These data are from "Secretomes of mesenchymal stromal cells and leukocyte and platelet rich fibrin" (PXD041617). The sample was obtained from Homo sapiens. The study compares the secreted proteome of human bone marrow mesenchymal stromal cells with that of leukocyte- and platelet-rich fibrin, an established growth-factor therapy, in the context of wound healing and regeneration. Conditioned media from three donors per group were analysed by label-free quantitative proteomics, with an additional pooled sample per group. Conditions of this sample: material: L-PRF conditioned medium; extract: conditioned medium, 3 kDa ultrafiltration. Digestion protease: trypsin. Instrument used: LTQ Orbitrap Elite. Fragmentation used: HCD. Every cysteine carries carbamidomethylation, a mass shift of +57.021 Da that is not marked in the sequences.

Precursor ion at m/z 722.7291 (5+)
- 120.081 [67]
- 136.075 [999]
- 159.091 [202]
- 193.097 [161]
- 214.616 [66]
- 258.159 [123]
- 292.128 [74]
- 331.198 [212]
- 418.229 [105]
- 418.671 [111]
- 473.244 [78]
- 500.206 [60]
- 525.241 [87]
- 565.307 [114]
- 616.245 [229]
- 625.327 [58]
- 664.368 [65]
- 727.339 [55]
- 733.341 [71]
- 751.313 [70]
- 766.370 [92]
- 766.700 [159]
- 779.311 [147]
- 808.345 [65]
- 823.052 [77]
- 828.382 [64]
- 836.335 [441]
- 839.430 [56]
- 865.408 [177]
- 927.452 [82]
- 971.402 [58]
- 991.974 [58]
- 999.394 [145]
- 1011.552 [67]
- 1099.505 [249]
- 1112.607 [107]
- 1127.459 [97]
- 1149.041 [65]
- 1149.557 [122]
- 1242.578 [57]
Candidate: DRSPCYGYQWVSEEHEEAHHTAYLVFSPSK (confidence 0.90)
Calculated mass: 3608.6055 Da
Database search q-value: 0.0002
Source protein: Alpha-2-macroglobulin (A2M, P01023)
Precursor neutral mass: 3608.609 Da
Stretches of unproven order: D1-C5, S12-H19, A22-L24, P28-K30
Peaks accounted for: immonium F 120.081, immonium Y 136.075, immonium W 159.091, YQ internal 292.128, y3 331.198, y4 418.229, b7(2+) 418.671, b8(2+) 500.206, y5 565.307, b5 616.245, y11(2+) 625.327, y6 664.368, y19(3+) 733.341, y20(3+) 766.370, y20(3+) isotope 766.700, b6 779.311, a7 808.345, y21(3+) 828.382, b7 836.335, a8 971.402, b8 999.394, y9 1011.552, y19(2+) 1099.505, y10 1112.607, b9 1127.459, y20(2+) 1149.041